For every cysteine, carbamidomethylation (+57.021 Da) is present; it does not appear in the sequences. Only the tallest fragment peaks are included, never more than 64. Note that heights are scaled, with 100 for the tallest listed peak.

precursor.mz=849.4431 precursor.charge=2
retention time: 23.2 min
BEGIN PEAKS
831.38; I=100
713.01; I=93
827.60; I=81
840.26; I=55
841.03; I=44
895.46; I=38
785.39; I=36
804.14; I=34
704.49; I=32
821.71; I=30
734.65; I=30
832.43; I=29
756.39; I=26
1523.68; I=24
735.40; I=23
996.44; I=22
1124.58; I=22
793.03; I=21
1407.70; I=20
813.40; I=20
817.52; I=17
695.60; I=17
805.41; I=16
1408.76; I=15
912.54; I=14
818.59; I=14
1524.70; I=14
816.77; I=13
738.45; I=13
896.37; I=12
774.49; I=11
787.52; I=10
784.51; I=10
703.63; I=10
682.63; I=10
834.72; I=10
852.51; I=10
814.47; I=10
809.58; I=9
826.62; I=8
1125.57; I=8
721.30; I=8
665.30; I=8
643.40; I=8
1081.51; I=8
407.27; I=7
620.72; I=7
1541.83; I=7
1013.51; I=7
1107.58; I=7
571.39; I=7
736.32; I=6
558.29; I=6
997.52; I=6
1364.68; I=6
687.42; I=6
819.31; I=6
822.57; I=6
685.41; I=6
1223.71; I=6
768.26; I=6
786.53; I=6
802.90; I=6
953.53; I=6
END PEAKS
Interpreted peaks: 620.72 (y10^2) | 685.41 (b6) | 687.42 (y5) | 713.01 (y12^2) | 768.26 (b7-18) | 793.03 (y13^2) | 840.26 (p-18^2) | 895.46 (y7-17) | 896.37 (y7-17 isotope) | 912.54 (y7) | 996.44 (y8-17) | 997.52 (y8-17 isotope) | 1013.51 (y8) | 1124.58 (y9-17) | 1125.57 (y9-17 isotope) | 1223.71 (y10-17) | 1407.70 (y12-17) | 1408.76 (y12-17 isotope) | 1523.68 (b13) | 1524.70 (b13 isotope)
Rank 1: LCPSVQTPQVQRER
Assignment confidence: secure
Other candidates: none found
Modified residues: only the fixed ones
Chemical formula: C70H120N24O23S
Monoisotopic mass: 1696.8679 Da
Precursor mass error: +2.2 ppm
Backbone bonds with an ion: 7 of 13
Neutral mass: 1696.872 Da
Residues the ladder does not order: P3-S4, V5-Q6, P8-Q9, V10-E13

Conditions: Sample details: run type: standard; material: synthetic tryptic peptide pool. Measured on Orbitrap Fusion ETD (CID). Fragments were measured at unit resolution, so match them within 0.5 m/z. These are synthetic peptides, not a digest.